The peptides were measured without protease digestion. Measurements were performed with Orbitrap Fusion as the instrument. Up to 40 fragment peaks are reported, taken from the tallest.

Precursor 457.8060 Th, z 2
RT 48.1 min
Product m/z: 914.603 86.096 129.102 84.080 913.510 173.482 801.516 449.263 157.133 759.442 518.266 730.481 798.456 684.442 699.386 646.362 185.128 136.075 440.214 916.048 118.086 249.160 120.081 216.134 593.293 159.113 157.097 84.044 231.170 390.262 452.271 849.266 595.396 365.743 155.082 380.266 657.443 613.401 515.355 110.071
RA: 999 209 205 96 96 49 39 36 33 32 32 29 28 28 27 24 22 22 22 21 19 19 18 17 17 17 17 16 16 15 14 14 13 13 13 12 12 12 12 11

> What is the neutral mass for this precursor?
The expression (m/z − 1.00728) × 2 evaluates to 913.597 Da.

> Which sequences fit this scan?
  IASKGVKLV (98%)

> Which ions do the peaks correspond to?
84.080 imm. K-17, 86.096 imm. L/I, 118.086 y1, 157.133 a2, 185.128 b2, 231.170 y2, 365.743 y7(2+), 390.262 b8-18(2+), 515.355 y5, 684.442 b7, 730.481 y7, 801.516 y8, 914.603 parent

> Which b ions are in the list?
b2 and b7.

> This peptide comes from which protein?
Alpha-actinin-1 (ACTN1, P12814), residues 100 to 108 (not unique: other genes encoding it, 3).